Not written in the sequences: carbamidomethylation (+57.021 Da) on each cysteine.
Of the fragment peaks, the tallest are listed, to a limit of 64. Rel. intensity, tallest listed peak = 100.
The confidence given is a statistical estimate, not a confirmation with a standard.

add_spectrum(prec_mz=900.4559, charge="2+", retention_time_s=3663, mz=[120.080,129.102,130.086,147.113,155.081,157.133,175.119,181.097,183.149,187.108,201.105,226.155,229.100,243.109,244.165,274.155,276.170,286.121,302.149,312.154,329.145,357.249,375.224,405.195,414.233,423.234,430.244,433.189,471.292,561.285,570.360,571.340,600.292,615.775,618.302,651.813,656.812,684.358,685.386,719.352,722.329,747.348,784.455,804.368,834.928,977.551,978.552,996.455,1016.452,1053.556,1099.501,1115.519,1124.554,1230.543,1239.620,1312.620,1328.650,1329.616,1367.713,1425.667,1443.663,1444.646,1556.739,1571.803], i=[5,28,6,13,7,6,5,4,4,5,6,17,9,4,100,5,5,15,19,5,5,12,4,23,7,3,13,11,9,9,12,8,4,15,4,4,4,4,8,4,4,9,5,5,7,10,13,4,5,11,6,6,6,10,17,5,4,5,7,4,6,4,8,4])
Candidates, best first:
  MPGFKGEGPDVDVNLPK - high, 99%
Calculated monoisotopic mass: 1798.8924 Da | Bond coverage: 15 of 16 | Order taken from the database: P9-D10
Labelled peaks: 120.08: immonium F, 129.10: y1-H2O, 130.09: y1-NH3, 147.11: y1, 155.08: PG internal, 201.11: a2, 226.16: y2-H2O, 229.10: b2, 244.17: y2, 276.17: FK internal, 286.12: b3, 302.15: PGF internal, 312.15: PDV internal, 329.15: DVN internal, 357.25: y3, 405.20: a4, 430.24: PGFK internal, 433.19: b4, 471.29: y4, 561.29: b5, 570.36: y5, 600.29: b6-H2O, 615.78: b12²⁺, 618.30: b6, 684.36: y13²⁺, 685.39: y6, 719.35: a7, 722.33: b14²⁺, 747.35: b7, 784.46: y7, 804.37: b8, 834.93: y16²⁺, 1016.45: b10, 1053.56: y10, 1115.52: b11, 1230.54: b12, 1239.62: y12, 1329.62: b13, 1367.71: y13, 1443.66: b14, 1556.74: b15, 1571.80: y15

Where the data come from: The sample analysed here came from Homo sapiens. The method of fragmentation was HCD.